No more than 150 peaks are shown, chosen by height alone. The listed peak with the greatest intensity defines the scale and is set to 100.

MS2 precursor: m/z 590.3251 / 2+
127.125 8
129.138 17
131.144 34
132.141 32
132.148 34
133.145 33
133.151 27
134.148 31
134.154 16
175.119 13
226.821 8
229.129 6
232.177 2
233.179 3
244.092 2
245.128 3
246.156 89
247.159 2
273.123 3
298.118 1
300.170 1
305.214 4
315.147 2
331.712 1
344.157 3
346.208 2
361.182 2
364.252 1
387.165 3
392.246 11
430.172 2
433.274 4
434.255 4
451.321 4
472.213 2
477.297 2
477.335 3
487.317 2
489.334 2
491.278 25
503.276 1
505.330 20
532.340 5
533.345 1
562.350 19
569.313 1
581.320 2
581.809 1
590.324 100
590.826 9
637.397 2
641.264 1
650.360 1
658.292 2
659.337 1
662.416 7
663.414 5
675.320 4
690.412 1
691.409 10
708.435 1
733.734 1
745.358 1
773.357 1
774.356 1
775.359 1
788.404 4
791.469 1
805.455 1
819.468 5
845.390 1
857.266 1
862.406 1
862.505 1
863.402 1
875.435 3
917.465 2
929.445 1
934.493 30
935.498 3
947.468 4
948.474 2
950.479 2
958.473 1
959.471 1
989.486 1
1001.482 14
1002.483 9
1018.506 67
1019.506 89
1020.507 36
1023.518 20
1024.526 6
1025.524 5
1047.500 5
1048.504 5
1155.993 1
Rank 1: (tmtpro)-SLWQDAR, 99%
Mods: a TMTpro tag on the N-terminus
Monoisotopic mass: 1178.6369 Da
Matched intensity: 58%
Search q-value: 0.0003
Observed mass: 1178.636 Da
Stretches of unproven order: none
Ions assigned:
* 590.32 = precursor²⁺
* 246.16 = y2
* 131.14 = reporter ion
* 132.15 = reporter ion
* 133.15 = reporter ion
* 132.14 = reporter ion
* 134.15 = reporter ion
* 934.49 = b5
* 133.15 = reporter ion
* 505.33 = b2
* 129.14 = reporter ion
* 134.15 = reporter ion
* 175.12 = y1
* 392.25 = b1
* 691.41 = b3
* 590.83 = precursor²⁺ iso1
* 127.13 = reporter ion
* 229.13 = y2-NH3
* 819.47 = b4
* 305.21 = intact tag
* 675.32 = y5
* 788.40 = y6
* 344.16 = y3-NH3
* 935.50 = b5 iso1
* 477.34 = a2
* 361.18 = y3
* 487.32 = b2-H2O
* 581.32 = precursor-H2O²⁺
* 472.21 = y4-NH3
* 247.16 = y2 iso1
* 658.29 = y5-NH3
* 430.17 = int(WQD)
* 917.47 = b5-NH3
* 791.47 = a4
* 364.25 = a1
* 581.81 = precursor-NH3²⁺

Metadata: The digestion used trypsin. For these measurements the instrument was Orbitrap Fusion Lumos.